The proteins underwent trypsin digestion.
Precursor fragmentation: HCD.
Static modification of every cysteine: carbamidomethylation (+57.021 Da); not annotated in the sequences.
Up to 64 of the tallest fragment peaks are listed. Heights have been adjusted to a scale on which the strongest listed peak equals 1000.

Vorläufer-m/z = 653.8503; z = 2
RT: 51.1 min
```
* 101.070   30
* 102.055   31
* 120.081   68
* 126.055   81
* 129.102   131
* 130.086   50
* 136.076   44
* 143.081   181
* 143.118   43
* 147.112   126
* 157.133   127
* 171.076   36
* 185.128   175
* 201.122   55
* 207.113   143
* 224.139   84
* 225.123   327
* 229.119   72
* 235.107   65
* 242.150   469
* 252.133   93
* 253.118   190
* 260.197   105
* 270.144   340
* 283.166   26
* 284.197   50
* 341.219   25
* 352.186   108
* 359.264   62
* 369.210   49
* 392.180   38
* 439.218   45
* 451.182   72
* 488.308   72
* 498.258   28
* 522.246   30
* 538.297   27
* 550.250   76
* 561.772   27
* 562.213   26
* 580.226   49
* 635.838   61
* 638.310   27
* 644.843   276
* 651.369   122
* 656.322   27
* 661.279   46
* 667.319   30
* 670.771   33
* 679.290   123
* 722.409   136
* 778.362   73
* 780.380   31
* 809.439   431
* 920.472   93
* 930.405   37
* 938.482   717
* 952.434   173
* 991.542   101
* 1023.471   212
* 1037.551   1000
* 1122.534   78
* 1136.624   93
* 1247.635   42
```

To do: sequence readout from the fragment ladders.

Converting the precursor at m/z 653.8503 (2+) to neutral mass gives 1305.686 Da.

y series read C-terminus first; origin at water plus a proton (19.018):
y1 147.112: +128.094 = K
y2 260.197: +113.085 = L/I
y3 359.264: +99.067 = V
y4 488.308: +129.044 = E
y5 651.369: +163.061 = Y
y6 722.409: +71.040 = A
y7 809.439: +87.030 = S
y8 938.482: +129.043 = E
y9 1037.551: +99.069 = V
y10 1136.624: +99.073 = V
Remainder from the last y ion to MH+: 170.07 = Q with the terminal +42.01

b ladder, read from the N-terminal end, beginning with a proton (1.007):
b1 171.076: +170.069 = Q with the terminal +42.01
b2 270.144: +99.068 = V
b3 369.210: +99.066 = V
b4 498.258: +129.048 = E
b6 656.322: +158.064 = a gap, perhaps A + S, or G + T

The matching sequence is (+42.01)-QVVESAYEVIK, which has a calculated mass of 1305.682 Da. The steps do not tell L from I, so the letters chosen there are not shown by the ladders.

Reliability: secure
Matched peaks: Q immonium 101.070, E immonium 102.055, y_1-H2O 129.102, y_1-NH3 130.086, Y immonium 136.076, a_1 143.081, y_1 147.112, b_1 171.076, int(VE-CO) 201.122, int(AY-CO) 207.113, int(VE) 229.119, int(AY) 235.107, a_2 242.150, b_2-H2O 252.133, b_2-NH3 253.118, y_2 260.197, b_2 270.144, a_3 341.219, b_3-NH3 352.186, y_3 359.264, b_3 369.210, int(YEV) 392.180, int(ESAY) 451.182, y_4 488.308, b_4 498.258, b_6-H2O 638.310, p-H2O(2+) 644.843, y_5 651.369, b_6 656.322, y_6 722.409, y_7 809.439, y_8-H2O 920.472, y_8 938.482, y_9 1037.551, y_10 1136.624